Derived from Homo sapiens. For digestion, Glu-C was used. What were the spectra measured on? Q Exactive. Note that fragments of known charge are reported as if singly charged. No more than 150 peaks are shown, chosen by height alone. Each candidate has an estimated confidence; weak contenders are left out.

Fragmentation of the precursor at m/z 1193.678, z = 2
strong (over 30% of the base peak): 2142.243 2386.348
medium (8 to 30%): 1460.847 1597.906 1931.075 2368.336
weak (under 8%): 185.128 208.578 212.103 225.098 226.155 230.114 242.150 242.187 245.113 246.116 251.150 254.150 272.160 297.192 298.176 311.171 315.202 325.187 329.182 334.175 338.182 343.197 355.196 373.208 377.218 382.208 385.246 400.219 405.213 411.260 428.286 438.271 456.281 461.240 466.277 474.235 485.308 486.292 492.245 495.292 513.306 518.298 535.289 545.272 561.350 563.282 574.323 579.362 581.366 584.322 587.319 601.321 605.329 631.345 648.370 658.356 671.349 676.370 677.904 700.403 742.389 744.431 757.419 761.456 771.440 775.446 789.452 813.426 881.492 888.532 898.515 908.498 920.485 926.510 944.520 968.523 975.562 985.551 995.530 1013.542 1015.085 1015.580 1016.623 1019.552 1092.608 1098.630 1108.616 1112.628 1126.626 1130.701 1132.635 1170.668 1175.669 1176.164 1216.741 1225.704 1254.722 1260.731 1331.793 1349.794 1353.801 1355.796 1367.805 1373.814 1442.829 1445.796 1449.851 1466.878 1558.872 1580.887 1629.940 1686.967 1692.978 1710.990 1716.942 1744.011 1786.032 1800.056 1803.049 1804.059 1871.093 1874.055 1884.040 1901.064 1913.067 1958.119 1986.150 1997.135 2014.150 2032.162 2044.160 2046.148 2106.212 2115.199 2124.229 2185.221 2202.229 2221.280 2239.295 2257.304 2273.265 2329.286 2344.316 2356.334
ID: IASALGYLHSIKIVYRDLKPE
Chance of being right: 0.99
Bond coverage: 20 of 20
Protein: Serine/threonine-protein kinase Sgk3 (SGK3, Q96BR1)
Location: 270-290
Precursor neutral mass: 2385.341 Da
Explained peaks:
y(2) 245.113
y(3) 373.208
y(4) 486.292
y(5) 601.321
y(6) 757.419
y(7) 920.485
y(8) 1019.552
y(9) 1132.635
y(10) 1260.731
y(11) 1373.814
y(12) 1460.847
y(13) 1597.906
y(14) 1710.990
y(15) 1874.055
y(16) 1931.075
y(17) 2044.160
y(18) 2115.199
y(19) 2202.229
y(20) 2273.265
b(2) 185.128
b(3) 272.160
b(4) 343.197
b(5) 456.281
b(6) 513.306
b(7) 676.370
b(8) 789.452
b(9) 926.510
b(10) 1013.542
b(11) 1126.626
b(12) 1254.722
b(13) 1367.805
b(14) 1466.878
b(15) 1629.940
b(16) 1786.032
b(17) 1901.064
b(18) 2014.150
b(19) 2142.243
b(20) 2239.295
y(3)-H2O 355.196
y(11)-H2O 1355.796
y(12)-H2O 1442.829
y(13)-NH3 1580.887
y(14)-H2O 1692.978
y(16)-H2O 1913.067
y(19)-H2O^2+ 1092.608
b(3)-H2O 254.150
b(4)-H2O 325.187
b(5)-H2O 438.271
b(6)-H2O 495.292
b(7)-H2O 658.356
b(8)-H2O 771.440
b(9)-H2O 908.498
b(10)-H2O 995.530
b(11)-H2O 1108.616
b(13)-H2O 1349.794
b(14)-NH3 1449.851
b(17)-NH3 1884.040
b(18)-NH3 1997.135
b(19)-H2O 2124.229
b(20)-H2O 2221.280
a(4) 315.202
a(5) 428.286
a(6) 485.308
a(7) 648.370
a(8) 761.456
a(9) 898.515
a(10) 985.551
a(11) 1098.630
a(18) 1986.150
precursor 2386.348
ASA-H2O internal 212.103
HS internal 225.098
KP internal 226.155
ASA internal 230.114
ALG internal 242.150
IK internal 242.187
LH internal 251.150
SALG internal 329.182
LGY internal 334.175
LHS internal 338.182
ALGY internal 405.213
HSIK internal 466.277
y(2) 13C 246.116